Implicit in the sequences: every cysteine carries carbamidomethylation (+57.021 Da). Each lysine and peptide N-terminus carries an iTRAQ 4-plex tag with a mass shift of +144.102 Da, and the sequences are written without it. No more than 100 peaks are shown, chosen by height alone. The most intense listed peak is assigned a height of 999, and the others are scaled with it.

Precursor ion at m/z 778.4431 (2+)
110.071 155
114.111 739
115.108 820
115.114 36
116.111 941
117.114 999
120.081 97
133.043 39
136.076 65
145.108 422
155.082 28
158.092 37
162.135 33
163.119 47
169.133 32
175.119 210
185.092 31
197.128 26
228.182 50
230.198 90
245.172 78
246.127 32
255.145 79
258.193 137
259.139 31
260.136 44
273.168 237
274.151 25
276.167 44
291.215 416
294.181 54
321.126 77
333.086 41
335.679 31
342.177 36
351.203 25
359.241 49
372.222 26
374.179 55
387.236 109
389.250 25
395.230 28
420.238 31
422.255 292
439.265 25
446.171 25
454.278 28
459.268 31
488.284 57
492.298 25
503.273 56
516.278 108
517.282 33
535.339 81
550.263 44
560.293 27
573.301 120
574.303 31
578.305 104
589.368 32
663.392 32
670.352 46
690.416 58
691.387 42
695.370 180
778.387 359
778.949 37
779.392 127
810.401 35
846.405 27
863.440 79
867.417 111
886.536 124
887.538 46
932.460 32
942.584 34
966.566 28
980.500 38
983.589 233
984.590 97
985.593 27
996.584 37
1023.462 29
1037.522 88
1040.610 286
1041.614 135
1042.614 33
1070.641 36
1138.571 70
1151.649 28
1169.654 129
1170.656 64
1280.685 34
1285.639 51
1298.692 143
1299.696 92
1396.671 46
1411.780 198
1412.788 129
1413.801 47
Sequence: LEEGPPVTTVLTR
Est. probability: 99%
Calculated mass: 1554.8739 Da | Mass error: -1.5 ppm | Intensity explained: 61% | Backbone bonds with an ion: 10 of 12 | Protein match: Pyruvate dehydrogenase E1 component subunit alpha, somatic form, mitochondrial (Pdha1, P35486) | Protein positions: 46-58 | Species: Mus musculus | Neutral mass: 1554.872 Da | Residues the ladder does not order: P6-V7, T9-V10
What each peak is: 114.111 (reporter), 115.108 (reporter), 115.114 (reporter), 116.111 (reporter), 117.114 (reporter), 145.108 (intact tag), 158.092 (y1-NH3+), 175.119 (y1+), 230.198 (a1+), 258.193 (b1+), 259.139 (y2-NH3+), 276.167 (y2+), 294.181 (internal PPV), 351.203 (internal GPPV), 359.241 (a2+), 372.222 (y3-NH3+), 387.236 (b2+), 389.250 (y3+), 395.230 (internal PPVT), 488.284 (a3+), 492.298 (y9++), 516.278 (b3+), 517.282 (b3+ 13C), 573.301 (b4+), 574.303 (b4+ 13C), 589.368 (y5+), 670.352 (b5+), 690.416 (y6+), 886.536 (y8+), 887.538 (y8+ 13C), 966.566 (y9-NH3+), 983.589 (y9+), 984.590 (y9+ 13C), 985.593 (y9+ 13C2), 1040.610 (y10+), 1041.614 (y10+ 13C), 1042.614 (y10+ 13C2), 1151.649 (y11-H2O+), 1169.654 (y11+), 1170.656 (y11+ 13C), 1280.685 (y12-H2O+), 1298.692 (y12+), 1299.696 (y12+ 13C)

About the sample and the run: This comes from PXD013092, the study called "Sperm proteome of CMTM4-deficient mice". The sample is from Mus musculus. Proteolytic enzyme: trypsin. Instrument: Q Exactive.